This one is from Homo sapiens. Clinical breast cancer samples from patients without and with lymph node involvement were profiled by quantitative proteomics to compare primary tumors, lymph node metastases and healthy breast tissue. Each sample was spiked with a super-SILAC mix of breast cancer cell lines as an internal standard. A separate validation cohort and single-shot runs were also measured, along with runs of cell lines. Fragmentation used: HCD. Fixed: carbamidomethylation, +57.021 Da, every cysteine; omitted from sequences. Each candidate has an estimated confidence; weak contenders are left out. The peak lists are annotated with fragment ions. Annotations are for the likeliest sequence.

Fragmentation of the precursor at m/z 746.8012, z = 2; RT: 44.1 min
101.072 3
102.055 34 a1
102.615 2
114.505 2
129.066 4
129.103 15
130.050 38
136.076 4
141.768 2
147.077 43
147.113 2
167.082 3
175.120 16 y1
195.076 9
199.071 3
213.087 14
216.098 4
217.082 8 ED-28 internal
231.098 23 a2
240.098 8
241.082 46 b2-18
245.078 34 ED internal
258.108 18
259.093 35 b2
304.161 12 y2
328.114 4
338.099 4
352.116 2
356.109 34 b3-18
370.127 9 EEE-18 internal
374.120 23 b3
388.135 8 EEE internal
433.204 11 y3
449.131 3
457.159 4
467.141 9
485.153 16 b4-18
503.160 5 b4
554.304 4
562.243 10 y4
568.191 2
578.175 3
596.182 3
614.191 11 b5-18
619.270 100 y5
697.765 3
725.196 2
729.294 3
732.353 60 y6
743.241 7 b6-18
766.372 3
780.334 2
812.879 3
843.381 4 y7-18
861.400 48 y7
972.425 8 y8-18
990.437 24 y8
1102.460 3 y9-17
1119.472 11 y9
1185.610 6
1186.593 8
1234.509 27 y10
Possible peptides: {"EEDEEELGEEER": "99%"}
PTMs: none
Calculated mass: 1491.5849 Da
Backbone bonds with an ion: 10 of 11
Measured neutral mass: 1491.588 Da